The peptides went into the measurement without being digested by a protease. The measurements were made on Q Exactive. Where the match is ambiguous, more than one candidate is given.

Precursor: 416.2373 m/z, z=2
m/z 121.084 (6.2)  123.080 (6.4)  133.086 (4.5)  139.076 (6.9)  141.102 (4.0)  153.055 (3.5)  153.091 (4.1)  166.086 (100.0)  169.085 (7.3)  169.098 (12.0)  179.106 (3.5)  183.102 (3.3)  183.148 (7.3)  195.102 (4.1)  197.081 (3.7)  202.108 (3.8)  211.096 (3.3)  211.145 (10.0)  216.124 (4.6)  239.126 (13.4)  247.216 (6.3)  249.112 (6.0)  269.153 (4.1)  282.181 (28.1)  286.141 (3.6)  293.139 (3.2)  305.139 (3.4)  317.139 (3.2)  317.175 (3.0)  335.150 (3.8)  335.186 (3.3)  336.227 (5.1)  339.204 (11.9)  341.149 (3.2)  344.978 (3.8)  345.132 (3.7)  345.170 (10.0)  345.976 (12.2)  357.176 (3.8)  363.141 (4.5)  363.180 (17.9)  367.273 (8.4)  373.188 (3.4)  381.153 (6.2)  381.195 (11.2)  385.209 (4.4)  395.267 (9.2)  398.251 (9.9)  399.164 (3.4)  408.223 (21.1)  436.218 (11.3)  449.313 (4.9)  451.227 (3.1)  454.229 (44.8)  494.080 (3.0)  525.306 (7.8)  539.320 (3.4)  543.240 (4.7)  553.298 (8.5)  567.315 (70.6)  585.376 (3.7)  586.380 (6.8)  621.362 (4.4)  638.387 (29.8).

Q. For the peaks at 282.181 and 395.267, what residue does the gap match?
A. The gap equals 113.086 and corresponds to leucine or isoleucine (L/I), which has a residue mass of 113.084.

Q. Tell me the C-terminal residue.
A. That is phenylalanine (F).

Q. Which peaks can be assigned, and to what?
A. y1 +F (166.09), b2 +LP (211.15), b3 +A (282.18), b4 +L (395.27), b6 +GD (567.32), a2 (183.15), a4 (367.27), a6 (539.32), int(LGD) (286.14), int(PALG) (339.20), int(ALGD) (357.18), int(LGDV) (385.21), int(PALGD) (454.23), int(PALGDV) (553.30)

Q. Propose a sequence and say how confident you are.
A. LPALGDVF - confident

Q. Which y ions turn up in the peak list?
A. y1.

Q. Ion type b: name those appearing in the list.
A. b2, b3, b4 and b6.

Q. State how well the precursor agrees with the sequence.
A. We calculate m/z 416.2342, so the error is +7.5 ppm.